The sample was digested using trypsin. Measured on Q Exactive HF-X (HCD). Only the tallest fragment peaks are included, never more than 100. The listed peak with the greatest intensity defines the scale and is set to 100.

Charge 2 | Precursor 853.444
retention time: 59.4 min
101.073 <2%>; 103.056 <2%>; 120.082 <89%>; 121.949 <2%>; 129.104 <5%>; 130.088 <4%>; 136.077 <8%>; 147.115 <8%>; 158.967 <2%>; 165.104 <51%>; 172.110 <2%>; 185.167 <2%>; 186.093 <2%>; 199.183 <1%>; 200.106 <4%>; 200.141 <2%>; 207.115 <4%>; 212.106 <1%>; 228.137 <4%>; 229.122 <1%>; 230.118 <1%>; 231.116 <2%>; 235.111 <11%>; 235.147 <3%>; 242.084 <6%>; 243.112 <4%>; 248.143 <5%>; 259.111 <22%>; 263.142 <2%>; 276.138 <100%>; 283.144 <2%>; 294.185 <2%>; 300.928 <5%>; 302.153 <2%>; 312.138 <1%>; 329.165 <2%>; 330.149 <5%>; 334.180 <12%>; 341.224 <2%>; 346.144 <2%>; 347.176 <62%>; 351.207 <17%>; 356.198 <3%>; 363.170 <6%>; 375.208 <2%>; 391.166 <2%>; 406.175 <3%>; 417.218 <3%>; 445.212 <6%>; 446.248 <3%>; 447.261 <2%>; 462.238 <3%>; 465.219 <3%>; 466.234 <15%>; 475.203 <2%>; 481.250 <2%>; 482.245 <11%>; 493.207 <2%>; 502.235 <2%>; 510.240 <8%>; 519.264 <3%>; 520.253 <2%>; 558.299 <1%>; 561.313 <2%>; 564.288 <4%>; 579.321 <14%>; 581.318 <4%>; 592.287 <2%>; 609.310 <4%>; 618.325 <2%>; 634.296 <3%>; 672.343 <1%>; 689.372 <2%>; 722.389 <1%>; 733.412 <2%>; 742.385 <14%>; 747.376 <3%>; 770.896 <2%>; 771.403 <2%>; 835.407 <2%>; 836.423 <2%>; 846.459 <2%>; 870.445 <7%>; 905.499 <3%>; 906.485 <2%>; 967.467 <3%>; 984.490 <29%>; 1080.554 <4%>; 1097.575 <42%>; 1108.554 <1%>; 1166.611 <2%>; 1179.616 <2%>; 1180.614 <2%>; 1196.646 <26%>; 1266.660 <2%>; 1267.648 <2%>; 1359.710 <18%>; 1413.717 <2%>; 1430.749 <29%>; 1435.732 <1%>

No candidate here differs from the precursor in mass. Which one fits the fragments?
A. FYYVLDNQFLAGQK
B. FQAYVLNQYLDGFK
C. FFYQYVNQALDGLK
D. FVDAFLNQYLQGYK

FQAYVLNQYLDGFK, listed as B.

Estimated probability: 0.99
What each peak is: 147.115 is y1 | 294.185 is y2 | 351.207 is y3 | 466.234 is y4 | 579.321 is y5 | 742.385 is y6 | 870.445 is y7 | 984.490 is y8 | 1097.575 is y9 | 1196.646 is y10 | 1359.710 is y11 | 1430.749 is y12 | 276.138 is b2 | 347.176 is b3 | 510.240 is b4 | 609.310 is b5 | 722.389 is b6 | 129.104 is y1-H2O | 130.088 is y1-NH3 | 334.180 is y3-NH3 | 561.313 is y5-H2O | 967.467 is y8-NH3 | 1080.554 is y9-NH3 | 1179.616 is y10-NH3 | 1413.717 is y12-NH3 | 770.896 is y13-H2O(2+) | 259.111 is b2-NH3 | 329.165 is b3-H2O | 330.149 is b3-NH3 | 592.287 is b5-NH3 | 248.143 is a2 | 482.245 is a4 | 581.318 is a5 | 172.110 is internal QA-CO | 200.106 is internal QA | 200.141 is internal LN-CO | 207.115 is internal AY-CO | 228.137 is internal LN | 229.122 is internal LD | 235.111 is internal AY | 235.147 is internal YV-CO | 243.112 is internal NQ | 263.142 is internal YV | 356.198 is internal LNQ | 363.170 is internal QAY | 406.175 is internal NQY | 462.238 is internal QAYV | 519.264 is internal LNQY | 101.073 is imm(Q) | 120.082 is imm(F) | 136.077 is imm(Y) | 771.403 is y13-H2O(2+) M+1 | 1180.614 is y10-NH3 M+1